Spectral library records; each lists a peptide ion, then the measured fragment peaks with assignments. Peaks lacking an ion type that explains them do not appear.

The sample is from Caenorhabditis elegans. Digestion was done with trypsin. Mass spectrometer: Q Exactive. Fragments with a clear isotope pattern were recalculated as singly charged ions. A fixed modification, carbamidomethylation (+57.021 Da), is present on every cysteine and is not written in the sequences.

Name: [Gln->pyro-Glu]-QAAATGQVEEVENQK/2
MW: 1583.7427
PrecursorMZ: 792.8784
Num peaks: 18
143.081 12 int AA
226.119 24 a3+
228.134 20 int QV
229.118 9 int VE
258.146 12 y2-NH3+
259.093 9 int EE
287.135 22 int TGQ
297.155 15 a4+
325.150 32 b4+
389.212 25 y3+
408.186 18 b5-H2O+
426.198 93 b5+
518.255 32 y4+
617.323 14 y5+
746.364 13 y6+
875.410 76 y7+
974.479 100 y8+
1159.561 84 y10+
Confidence in the match: 0.99

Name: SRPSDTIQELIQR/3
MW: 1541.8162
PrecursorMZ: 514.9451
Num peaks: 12
175.119 56 y1+
286.152 7 y2-NH3+
303.176 12 y2+
416.261 40 y3+
529.347 31 y4+
543.253 50 b5+
626.288 29 b6-H2O+
644.299 100 b6+
658.390 52 y5+
757.389 33 b7+
786.450 62 y6+
1014.497 8 b9+
Confidence in the match: 0.99